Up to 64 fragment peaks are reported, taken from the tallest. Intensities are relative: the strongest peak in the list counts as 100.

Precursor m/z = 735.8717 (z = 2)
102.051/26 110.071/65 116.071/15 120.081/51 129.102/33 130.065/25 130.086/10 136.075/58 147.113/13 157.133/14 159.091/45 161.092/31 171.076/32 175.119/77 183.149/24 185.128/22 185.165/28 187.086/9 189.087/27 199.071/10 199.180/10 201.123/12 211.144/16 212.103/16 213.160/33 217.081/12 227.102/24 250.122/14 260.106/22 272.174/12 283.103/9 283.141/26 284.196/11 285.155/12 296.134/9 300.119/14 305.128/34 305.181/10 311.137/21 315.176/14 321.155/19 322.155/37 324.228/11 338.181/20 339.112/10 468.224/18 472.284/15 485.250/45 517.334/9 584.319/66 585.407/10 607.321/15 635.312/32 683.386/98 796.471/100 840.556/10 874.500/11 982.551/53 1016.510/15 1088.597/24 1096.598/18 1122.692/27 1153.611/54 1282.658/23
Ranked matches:
- TSEGNWLVVFYR: 99%
Precursor error: -1.0 ppm | Bond coverage: 10 of 11 | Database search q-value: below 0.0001 | Source protein: Sulfhydryl oxidase (A0A5K4FC78) | Location: 44-55 | Species: Schistosoma mansoni | Residues whose order the peaks leave open: T1-S2
Fragment ions: y6+ 796.47, y5+ 683.39, y1+ 175.12, y4+ 584.32, immonium Y 136.08, y9+ 1153.61, y7+ 982.55, immonium F 120.08, immonium W 159.09, y3+ 485.25, internal LV 213.16, b2-H2O+ 171.08, a2+ 161.09, internal LV-CO 185.17, b2+ 189.09, y10+ 1282.66, internal FY 311.14, y2+ 338.18, y2-NH3+ 321.16, y3-NH3+ 468.22, y8+ 1096.60, b3-H2O+ 300.12, internal SE 217.08, internal SE-H2O 199.07

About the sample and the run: Sample source (organism): Schistosoma mansoni. Protease: trypsin.